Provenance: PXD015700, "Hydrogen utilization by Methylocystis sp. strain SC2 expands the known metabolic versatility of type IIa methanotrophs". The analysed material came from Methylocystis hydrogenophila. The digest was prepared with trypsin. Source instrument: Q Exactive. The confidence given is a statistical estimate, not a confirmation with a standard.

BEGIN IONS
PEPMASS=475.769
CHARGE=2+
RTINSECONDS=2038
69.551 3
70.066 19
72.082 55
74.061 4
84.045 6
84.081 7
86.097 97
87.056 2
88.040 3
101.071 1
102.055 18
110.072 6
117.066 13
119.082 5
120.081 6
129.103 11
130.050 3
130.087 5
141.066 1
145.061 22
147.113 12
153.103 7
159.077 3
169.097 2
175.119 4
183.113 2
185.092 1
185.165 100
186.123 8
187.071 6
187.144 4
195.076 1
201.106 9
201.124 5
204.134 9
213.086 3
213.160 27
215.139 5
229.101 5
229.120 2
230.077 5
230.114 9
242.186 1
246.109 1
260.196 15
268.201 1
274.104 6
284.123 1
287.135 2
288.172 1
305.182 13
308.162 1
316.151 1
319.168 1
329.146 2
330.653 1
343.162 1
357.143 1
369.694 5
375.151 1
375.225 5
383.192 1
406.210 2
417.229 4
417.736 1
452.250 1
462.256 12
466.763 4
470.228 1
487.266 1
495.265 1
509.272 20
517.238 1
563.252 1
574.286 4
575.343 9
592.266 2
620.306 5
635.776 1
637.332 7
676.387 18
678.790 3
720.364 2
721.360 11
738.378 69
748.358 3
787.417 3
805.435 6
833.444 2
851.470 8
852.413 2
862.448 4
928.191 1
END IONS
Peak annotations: 185.165: a2, 86.097: immonium L/I, 738.378: y7, 72.082: immonium V, 213.160: b2, 509.272: y5, 305.182: y3, 147.113: y1, 129.103: y1-H2O, 230.114: internal-TQ, 204.134: y2, 186.123: y2-H2O, 851.470: y8, 84.081: immonium K-NH3, 637.332: y6, 84.045: immonium Q-NH3, 120.081: immonium F, 215.139: internal-IT, 620.306: y6-NH3, 369.694: y7^2, 130.087: y1-NH3, 417.229: y8-H2O^2, 466.763: precursor-H2O^2, 187.144: internal-IT-CO, 74.061: immonium T, 159.077: internal-TG, 720.364: y7-H2O, 833.444: y8-H2O, 287.135: internal-TQG, 141.066: internal-TG-H2O, 101.071: immonium Q, 452.250: y4, 319.168: y6^2
Match: VITQGFTGK, almost certain, 99%
Modifications: none
Formula: C43H71N11O13
Monoisotopic mass: 949.5233 Da
Matched intensity: 65%